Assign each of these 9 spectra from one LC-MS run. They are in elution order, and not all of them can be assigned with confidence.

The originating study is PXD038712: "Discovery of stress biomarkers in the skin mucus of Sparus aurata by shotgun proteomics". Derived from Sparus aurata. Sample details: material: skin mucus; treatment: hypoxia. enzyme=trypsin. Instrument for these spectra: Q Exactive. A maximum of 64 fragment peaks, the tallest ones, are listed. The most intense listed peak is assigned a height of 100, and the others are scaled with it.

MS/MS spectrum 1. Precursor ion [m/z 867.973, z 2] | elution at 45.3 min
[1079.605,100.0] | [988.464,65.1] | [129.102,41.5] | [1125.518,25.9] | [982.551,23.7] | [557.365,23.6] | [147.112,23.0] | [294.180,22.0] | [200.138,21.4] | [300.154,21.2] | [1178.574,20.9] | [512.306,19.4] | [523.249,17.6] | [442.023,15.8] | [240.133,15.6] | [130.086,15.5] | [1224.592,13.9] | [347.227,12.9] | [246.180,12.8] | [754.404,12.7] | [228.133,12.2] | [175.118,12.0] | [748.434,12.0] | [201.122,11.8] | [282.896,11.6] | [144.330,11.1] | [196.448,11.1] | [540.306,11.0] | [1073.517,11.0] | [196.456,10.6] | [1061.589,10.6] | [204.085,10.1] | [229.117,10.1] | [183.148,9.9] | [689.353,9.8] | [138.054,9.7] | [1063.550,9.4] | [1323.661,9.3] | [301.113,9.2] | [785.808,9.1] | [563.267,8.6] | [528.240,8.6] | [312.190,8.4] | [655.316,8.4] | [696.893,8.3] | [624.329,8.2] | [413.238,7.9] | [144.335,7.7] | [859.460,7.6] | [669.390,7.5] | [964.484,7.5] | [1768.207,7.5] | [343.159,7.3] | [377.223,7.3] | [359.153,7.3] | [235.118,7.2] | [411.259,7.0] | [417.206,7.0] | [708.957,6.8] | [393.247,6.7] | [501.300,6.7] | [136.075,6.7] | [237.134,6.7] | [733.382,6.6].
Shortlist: {"NLN(deam)GQKPPGAAEPITVK": 0.98}
Intensity explained: 49%
Bond coverage: 9 of 16
Order not shown by the fragments: N1-L2, G4-Q5, P8-E12, P13-I14
Marked peaks:
147.112: y1
246.180: y2
347.227: y3
557.365: y5
982.551: y10
1079.605: y11
540.306: y11++
696.893: y14++
754.404: y15++
228.133: b2
343.159: b3
528.240: b5
1178.574: b12
129.102: y1-H2O
130.086: y1-NH3
1061.589: y11-H2O
417.206: b8-NH3++
200.138: a2
859.460: precursor-NH3++
294.180: int(PIT-H2O)
301.113: int(N(deam)GQ)
312.190: int(PIT)
411.259: int(PITV)
523.249: int(PPGAAE)

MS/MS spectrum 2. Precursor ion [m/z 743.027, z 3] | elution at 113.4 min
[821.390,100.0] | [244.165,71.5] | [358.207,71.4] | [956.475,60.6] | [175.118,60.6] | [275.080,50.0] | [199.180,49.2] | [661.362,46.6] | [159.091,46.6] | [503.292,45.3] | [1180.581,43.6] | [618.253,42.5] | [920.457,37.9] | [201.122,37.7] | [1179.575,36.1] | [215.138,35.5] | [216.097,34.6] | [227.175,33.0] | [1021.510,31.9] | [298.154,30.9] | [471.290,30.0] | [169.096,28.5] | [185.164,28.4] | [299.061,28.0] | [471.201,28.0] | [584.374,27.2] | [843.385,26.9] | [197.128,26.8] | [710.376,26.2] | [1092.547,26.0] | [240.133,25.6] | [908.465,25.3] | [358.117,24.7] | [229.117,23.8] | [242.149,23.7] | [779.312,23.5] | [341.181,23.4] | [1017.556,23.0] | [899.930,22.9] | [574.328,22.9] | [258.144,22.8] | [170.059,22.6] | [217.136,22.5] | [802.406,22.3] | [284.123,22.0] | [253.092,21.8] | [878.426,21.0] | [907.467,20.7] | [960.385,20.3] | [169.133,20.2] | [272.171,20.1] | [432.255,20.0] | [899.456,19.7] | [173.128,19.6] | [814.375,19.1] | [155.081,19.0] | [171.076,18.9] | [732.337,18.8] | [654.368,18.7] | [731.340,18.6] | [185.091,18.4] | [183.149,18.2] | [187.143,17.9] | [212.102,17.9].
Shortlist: {"NC(cam)TIEITN(deam)VSANYC(cam)LINPK selected as M+2": 0.80, "NC(cam)TIEITNVSANYC(cam)LINPK selected as M+3": 0.10}
A deamidated peptide is hard to tell from a heavier isotope of the unmodified one.
Marked peaks for the leading candidate:
244.165: y2
358.207: y3
471.290: y4
584.374: y5
907.467: y7
1021.510: y8
1092.547: y9
1179.575: y10
275.080: b2
618.253: b5
731.340: b6
341.181: y3-NH3
358.117: b3-H2O
471.201: b4-H2O
814.375: b7-H2O
240.133: int(VSA-H2O)
258.144: int(VSA)
732.337: b6 isotope
908.465: y7 isotope
1180.581: y10 isotope

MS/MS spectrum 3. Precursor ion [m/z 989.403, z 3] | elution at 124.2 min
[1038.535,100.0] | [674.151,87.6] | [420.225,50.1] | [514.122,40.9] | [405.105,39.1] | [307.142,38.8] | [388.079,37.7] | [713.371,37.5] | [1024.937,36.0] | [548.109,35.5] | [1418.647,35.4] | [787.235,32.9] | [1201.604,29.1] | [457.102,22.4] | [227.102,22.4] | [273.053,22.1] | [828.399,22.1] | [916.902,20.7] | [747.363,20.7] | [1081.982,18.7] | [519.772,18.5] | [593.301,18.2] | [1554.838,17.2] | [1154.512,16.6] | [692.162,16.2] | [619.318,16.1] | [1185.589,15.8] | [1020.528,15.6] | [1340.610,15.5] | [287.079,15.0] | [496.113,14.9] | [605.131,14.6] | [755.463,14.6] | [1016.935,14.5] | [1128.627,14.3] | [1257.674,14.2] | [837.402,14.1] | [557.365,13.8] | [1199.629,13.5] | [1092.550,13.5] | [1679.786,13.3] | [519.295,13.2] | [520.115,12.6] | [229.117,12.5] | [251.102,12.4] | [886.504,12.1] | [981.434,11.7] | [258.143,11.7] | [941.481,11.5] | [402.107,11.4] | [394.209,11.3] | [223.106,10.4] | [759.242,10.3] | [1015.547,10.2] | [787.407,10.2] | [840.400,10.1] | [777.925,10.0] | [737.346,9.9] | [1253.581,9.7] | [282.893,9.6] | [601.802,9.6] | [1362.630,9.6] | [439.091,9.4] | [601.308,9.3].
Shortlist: {"C(pyrocam)EDC(cam)GSLLSEGDNQGC(cam)YPLDGHVLC(cam)K": 0.75, "something else": 0.25}
Marked peaks:
307.142: y2
420.225: y3
519.295: y4
713.371: y6
828.399: y7
941.481: y8
1038.535: y9
519.772: y9++
1201.604: y10
601.308: y10++
1418.647: y12
916.902: y16++
1024.937: y18++
273.053: b2
388.079: b3
548.109: b4
605.131: b5
692.162: b6
1020.528: y9-H2O
674.151: b6-H2O
787.235: b7-H2O
520.115: a4
229.117: int(LD)
258.143: int(GSL)
405.105: int(EDC(cam))
619.318: int(PLDGHV)

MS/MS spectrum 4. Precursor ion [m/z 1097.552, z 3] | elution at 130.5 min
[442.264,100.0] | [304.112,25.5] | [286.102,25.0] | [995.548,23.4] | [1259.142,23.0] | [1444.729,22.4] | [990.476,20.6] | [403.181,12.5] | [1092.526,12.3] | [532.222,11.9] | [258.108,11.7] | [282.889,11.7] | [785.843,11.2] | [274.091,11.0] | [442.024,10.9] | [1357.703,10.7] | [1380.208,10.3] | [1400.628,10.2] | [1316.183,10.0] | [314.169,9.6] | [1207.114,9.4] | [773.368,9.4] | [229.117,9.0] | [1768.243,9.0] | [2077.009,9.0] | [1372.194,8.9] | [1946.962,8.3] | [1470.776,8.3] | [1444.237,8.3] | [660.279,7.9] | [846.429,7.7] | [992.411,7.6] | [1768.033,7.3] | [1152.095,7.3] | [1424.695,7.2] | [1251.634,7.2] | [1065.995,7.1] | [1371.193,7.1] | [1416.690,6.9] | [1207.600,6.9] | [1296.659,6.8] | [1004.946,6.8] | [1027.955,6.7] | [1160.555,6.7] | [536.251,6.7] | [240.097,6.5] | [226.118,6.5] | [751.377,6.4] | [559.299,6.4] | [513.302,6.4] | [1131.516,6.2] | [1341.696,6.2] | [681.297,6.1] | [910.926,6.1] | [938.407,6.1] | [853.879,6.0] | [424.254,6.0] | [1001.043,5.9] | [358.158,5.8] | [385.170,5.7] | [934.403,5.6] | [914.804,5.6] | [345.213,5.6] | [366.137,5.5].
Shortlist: {"SSEVEQLSQSEDHLHLLQSFPSLNAAPPTK selected as M+1": 0.90}
Intensity explained: 55%
Bond coverage: 12 of 29
Order not shown by the fragments: S1-E3, S8-H15, Q18-F20, P21-A25, P28-K30
Marked peaks:
345.213: y3
442.264: y4
513.302: y5
995.548: y10
1357.703: y13
1470.776: y14
1259.142: y23++
1444.237: y26++
304.112: b3
403.181: b4
532.222: b5
660.279: b6
773.368: b7
853.879: b15++
1424.695: b26++
424.254: y4-H2O
1207.114: y22-NH3++
1371.193: y25-NH3++
286.102: b3-H2O
385.170: b4-H2O
1065.995: b19-NH3++
229.117: int(EV)
240.097: int(EQ-H2O)
258.108: int(EQ)
358.158: int(EVE)
1444.729: y26++ isotope

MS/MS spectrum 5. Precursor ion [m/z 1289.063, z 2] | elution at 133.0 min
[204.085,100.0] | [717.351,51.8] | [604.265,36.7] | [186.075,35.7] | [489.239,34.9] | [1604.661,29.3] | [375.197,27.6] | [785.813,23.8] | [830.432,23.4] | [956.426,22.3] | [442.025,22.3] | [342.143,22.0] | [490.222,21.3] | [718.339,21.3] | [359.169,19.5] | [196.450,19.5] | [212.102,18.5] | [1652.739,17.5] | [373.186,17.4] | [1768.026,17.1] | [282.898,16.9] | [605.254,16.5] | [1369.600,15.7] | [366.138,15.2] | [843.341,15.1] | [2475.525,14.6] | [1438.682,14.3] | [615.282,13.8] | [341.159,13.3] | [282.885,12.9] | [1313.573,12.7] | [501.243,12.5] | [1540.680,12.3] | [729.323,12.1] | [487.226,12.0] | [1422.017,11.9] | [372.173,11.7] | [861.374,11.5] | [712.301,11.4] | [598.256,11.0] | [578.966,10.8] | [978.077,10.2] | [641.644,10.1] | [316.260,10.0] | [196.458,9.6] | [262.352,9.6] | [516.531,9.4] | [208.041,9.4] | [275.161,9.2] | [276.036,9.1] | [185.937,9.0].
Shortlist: {"NPFQQNMLSM(ox)SEC(cam)YILDNGGNK selected as M+1": 0.98}
Intensity explained: 43%
Bond coverage: 11 of 21
Order not shown by the fragments: N1-P2, M7-M10, S11-Y14, G19-K22
Marked peaks:
375.197: y4
489.239: y5
604.265: y6
717.351: y7
830.432: y8
1369.600: y12
212.102: b2
359.169: b3
487.226: b4
615.282: b5
729.323: b6
1652.739: y15-CH4SO
341.159: b3-H2O
342.143: b3-NH3
598.256: b5-NH3
712.301: b6-NH3
843.341: b7-NH3
956.426: b8-NH3
373.186: int(PFQ)
501.243: int(PFQQ)

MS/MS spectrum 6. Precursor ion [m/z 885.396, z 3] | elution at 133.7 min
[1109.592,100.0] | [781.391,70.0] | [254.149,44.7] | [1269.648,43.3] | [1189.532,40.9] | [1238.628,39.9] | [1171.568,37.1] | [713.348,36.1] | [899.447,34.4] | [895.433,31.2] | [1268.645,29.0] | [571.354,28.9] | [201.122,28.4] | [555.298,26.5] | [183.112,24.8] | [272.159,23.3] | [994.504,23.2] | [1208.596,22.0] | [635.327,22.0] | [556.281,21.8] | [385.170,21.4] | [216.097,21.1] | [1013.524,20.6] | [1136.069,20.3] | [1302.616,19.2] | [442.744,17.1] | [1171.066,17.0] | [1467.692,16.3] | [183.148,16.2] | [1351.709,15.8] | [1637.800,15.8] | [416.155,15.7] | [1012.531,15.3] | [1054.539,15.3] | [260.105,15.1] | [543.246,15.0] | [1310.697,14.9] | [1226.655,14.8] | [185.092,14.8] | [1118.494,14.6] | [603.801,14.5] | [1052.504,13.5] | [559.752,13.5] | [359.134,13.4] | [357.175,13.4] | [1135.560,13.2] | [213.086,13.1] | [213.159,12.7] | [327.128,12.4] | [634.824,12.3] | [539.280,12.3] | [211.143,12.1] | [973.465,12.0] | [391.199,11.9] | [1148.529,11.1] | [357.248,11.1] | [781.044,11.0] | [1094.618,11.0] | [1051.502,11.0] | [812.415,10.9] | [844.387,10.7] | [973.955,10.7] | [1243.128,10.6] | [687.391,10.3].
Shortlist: {"DGWGDGGN(deam)AWGLMQVDVNPQGGGHTK": 0.75, "DGWGDGGNAWGLMQVDVNPQGGGHTK selected as M+1": 0.05, "something else": 0.20}
A deamidated peptide is hard to tell from a heavier isotope of the unmodified one.
Marked peaks for the leading candidate:
556.281: y6
781.391: y8
391.199: y8++
895.433: y9
994.504: y10
1208.596: y12
1467.692: y14
1637.800: y16
1148.529: y23++
359.134: b3
416.155: b4

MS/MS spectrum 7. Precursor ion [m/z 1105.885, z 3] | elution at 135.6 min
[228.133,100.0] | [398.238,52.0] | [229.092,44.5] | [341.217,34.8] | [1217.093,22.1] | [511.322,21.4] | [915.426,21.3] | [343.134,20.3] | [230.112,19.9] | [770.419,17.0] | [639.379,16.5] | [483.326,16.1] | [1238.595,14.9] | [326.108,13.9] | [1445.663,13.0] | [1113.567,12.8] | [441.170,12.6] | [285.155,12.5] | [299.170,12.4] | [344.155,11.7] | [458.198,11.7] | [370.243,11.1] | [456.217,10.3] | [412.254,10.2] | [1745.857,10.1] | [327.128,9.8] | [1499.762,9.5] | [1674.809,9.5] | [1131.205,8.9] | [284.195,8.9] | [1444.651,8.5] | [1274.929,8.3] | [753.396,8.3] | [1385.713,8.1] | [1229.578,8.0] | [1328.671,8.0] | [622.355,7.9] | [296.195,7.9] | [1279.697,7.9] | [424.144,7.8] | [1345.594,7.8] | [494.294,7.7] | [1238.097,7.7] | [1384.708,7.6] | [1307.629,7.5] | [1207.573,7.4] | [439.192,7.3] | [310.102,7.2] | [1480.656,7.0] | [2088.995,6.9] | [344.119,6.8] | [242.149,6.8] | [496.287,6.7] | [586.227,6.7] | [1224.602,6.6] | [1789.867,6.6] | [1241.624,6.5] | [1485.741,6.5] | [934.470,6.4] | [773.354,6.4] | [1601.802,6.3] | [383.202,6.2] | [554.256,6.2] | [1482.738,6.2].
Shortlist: {"NIIGLQMGTNAGASQAGMTGYGRPR(cit)QIINNNP": 0.30, "NIIGLQMGTNAGASQAGMTGYGR(cit)PRQIINNNP": 0.10, "something else": 0.60}
Localization is not certain.
Marked peaks for the leading candidate:
230.112: y2
344.155: y3
458.198: y4
1499.762: y13
228.133: b2
341.217: b3
398.238: b4
511.322: b5
639.379: b6
770.419: b7
1113.567: b11
1241.624: b13
327.128: y3-NH3
441.170: y4-NH3
554.256: y5-NH3
1482.738: y13-NH3
494.294: b5-NH3
622.355: b6-NH3
753.396: b7-NH3
1224.602: b13-NH3
1307.629: b26-H2O++
370.243: a4
483.326: a5
229.092: int(NN)
242.149: int(LQ)
284.195: int(IIG)
299.170: int(GLQ)
343.134: int(NNN)
383.202: int(PR(cit)Q)
412.254: int(IGLQ)
456.217: int(INNN)
496.287: int(PR(cit)QI)

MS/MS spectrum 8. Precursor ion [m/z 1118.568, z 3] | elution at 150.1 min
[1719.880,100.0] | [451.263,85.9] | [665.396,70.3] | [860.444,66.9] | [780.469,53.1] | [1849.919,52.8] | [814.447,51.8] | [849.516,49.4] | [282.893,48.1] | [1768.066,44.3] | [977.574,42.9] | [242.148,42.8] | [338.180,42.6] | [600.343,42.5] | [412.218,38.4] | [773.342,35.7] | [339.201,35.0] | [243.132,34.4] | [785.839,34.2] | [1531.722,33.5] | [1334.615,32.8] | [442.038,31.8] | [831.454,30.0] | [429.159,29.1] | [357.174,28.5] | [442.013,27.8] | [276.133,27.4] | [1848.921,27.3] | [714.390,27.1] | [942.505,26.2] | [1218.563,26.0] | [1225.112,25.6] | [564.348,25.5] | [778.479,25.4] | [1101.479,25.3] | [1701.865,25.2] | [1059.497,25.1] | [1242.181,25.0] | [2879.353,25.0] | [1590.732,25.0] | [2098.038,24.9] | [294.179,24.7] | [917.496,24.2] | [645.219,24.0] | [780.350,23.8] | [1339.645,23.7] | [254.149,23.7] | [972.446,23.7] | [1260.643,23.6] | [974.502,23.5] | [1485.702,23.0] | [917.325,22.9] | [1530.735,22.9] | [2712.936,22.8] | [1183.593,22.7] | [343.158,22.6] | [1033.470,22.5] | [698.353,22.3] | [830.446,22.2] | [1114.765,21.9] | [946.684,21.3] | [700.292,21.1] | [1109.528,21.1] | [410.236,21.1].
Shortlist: {"QDEAFSLAQEVATLEPTDDNSLQALTILYR selected as M+2": 0.90}
Intensity explained: 37%
Bond coverage: 10 of 29
Order not shown by the fragments: Q1-V11, A12-L14, P16-L22, Y29-R30
Marked peaks:
338.180: y2
451.263: y3
564.348: y4
665.396: y5
778.479: y6
849.516: y7
977.574: y8
1719.880: y15
860.444: y15++
1848.921: y16
1218.563: b11
1701.865: y15-H2O
773.342: b7-H2O
972.446: b9-H2O
1101.479: b10-H2O
357.174: int(QEV)
429.159: int(PTDD)
1849.919: y16 isotope

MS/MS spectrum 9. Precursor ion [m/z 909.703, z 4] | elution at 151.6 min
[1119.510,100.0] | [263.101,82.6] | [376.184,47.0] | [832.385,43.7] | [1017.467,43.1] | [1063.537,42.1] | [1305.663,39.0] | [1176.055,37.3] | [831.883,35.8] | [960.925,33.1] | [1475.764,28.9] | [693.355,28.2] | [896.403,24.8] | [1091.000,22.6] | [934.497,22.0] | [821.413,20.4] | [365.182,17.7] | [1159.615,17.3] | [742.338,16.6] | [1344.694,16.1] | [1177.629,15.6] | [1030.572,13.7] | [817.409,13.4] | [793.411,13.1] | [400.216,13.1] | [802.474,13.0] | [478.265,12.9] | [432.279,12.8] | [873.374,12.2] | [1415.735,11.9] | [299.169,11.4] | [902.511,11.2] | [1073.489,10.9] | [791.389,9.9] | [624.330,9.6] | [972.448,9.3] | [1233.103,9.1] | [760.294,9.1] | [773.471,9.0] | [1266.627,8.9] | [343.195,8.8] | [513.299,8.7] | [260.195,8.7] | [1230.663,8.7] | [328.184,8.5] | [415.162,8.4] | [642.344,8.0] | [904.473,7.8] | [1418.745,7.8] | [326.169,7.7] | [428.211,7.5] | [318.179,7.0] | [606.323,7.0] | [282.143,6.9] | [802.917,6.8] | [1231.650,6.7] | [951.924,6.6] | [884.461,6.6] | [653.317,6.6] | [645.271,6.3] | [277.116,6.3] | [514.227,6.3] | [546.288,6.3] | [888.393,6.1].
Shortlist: {"LVDPMGEMVTPTWEGYATQLANAEQEDLLTALK selected as M+1": 0.90}
Intensity explained: 15%
Bond coverage: 14 of 32
Order not shown by the fragments: L1-D3, P4-E7, T12-L20, N22-A23, D27-L29, T30-A31, L32-K33
Marked peaks:
260.195: y2
432.279: y4
773.471: y7
902.511: y8
1030.572: y9
1159.615: y10
1344.694: y12
1415.735: y13
1233.103: y22++
328.184: b3
742.338: b7
873.374: b8
972.448: b9
1073.489: b10